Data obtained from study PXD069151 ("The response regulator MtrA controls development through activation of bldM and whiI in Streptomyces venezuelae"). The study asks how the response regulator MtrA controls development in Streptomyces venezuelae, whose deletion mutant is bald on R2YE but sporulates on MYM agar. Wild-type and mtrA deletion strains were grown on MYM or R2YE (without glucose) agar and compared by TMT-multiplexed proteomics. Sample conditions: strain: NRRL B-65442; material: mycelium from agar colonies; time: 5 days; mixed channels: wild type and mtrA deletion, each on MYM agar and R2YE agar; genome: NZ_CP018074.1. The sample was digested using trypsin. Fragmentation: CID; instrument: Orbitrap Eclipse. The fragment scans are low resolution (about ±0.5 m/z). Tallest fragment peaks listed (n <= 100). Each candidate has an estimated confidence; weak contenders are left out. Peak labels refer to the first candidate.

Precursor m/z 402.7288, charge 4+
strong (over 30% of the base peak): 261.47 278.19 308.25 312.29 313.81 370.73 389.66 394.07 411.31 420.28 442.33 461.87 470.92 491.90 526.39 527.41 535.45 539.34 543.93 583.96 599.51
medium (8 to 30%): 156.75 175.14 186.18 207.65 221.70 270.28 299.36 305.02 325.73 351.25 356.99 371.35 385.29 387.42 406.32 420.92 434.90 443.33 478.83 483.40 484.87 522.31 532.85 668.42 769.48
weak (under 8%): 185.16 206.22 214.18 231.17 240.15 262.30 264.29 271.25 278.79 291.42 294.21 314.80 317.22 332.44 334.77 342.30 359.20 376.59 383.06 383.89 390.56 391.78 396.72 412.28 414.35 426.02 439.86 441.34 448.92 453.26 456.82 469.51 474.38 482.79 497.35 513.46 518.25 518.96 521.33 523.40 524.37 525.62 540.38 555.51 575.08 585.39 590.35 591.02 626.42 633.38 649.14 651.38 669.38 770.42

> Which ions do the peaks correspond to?
  156.75 y2++
  175.14 y1
  221.70 b1++
  270.28 y4++
  278.19 b2++
  312.29 y2
  313.81 b3++
  370.73 b4++
  385.29 y6++
  389.66 y10+++
  411.31 y3
  412.28 y3 isotope
  414.35 a1
  420.28 b5++
  434.90 y7++
  442.33 b1
  443.33 b1 isotope
  470.92 b6++
  478.83 b10+++
  491.90 y8++
  522.31 y4-NH3
  523.40 y4-NH3 isotope
  527.41 y9++ or a2
  535.45 b7++
  539.34 y4
  540.38 y4 isotope
  555.51 b2
  583.96 y10++
  599.51 b8++
  626.42 b3
  668.42 y5
  669.38 y5 isotope
  769.48 y6
  770.42 y6 isotope

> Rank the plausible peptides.
[TMTpro]-HLANVTEQVHR, secure

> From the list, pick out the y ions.
y1, y2, y3, y4, y5, y6, y7, y8 and y10.

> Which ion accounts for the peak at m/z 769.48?
m/z 769.48 is y6: the last 6 residues (TEQVHR), charge 1+.

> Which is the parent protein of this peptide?
Phosphoenolpyruvate carboxylase (ppc, A0A5P2BB04), residues 84 to 94.

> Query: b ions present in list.
b1, b2, b3, b4, b5, b6, b7, b8 and b10.